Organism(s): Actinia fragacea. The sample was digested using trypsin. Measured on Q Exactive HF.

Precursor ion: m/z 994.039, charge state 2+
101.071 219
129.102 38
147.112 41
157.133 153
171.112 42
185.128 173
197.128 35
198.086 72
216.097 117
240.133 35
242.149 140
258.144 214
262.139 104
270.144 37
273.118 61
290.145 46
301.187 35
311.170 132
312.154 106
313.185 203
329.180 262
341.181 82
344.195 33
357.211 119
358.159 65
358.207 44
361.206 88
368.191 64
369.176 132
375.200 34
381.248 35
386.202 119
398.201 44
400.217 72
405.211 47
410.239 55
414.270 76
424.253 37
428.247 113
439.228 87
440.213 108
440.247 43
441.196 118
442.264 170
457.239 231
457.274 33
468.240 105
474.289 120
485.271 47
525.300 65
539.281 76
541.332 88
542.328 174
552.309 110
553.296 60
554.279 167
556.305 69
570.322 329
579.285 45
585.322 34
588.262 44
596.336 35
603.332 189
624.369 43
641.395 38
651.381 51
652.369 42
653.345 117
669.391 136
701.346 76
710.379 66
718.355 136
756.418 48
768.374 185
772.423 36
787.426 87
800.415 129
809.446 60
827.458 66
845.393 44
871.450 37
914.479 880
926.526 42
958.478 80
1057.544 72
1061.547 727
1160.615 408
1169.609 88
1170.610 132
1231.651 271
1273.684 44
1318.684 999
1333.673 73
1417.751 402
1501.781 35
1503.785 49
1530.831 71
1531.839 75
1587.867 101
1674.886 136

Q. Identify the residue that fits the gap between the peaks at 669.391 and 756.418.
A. The gap comes to 87.027. The residue that fits is serine (S), residue mass 87.032.

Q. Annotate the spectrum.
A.
147.112	y1 +K
262.139	y2 +N[Deamidated]
361.206	y3 +V
474.289	y4 +L
603.332	y5 +E
718.355	y6 +D
914.479	y8 +PV
1061.547	y9 +F
1160.615	y10 +V
1231.651	y11 +A
1318.684	y12 +S
1417.751	y13 +V
1530.831	y14 +L
1587.867	y15 +G
1674.886	y16 +S
185.128	b2 +AL
313.185	b3 +Q
400.217	b4 +S
457.239	b5 +G
570.322	b6 +L
669.391	b7 +V
756.418	b8 +S
827.458	b9 +A
926.526	b10 +V
129.102	y1-H2O
585.322	y5-H2O
439.228	b5-H2O
440.213	b5-NH3
552.309	b6-H2O
553.296	b6-NH3
651.381	b7-H2O
652.369	b7-NH3
809.446	b9-H2O
157.133	a2
542.328	a6
641.395	a7
171.112	internal GL
197.128	internal PV
198.086	internal QS-H2O
216.097	internal QS
240.133	internal SGL-H2O
242.149	internal LQ
258.144	internal SGL
273.118	internal QSG
311.170	internal LQS-H2O
312.154	internal PVD
329.180	internal LQS
344.195	internal VFP
357.211	internal SGLV
358.159	internal DEL
386.202	internal LQSG
405.211	internal SAVF
441.196	internal PVDE
554.279	internal PVDEL
653.345	internal PVDELV
101.071	immonium Q
1531.839	y14 M+1

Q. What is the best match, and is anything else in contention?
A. ALQSGLVSAVFPVDELVN[Deamidated]K (99%)

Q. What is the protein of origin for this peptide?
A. Enoyl-CoA hydratase, mitochondrial (LOC116298439, A0A6P8IBE5, Actinia tenebrosa), residues 207 to 225.

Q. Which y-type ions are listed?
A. y1, y2, y3, y4, y5, y6, y8, y9, y10, y11, y12, y13, y14, y15 and y16.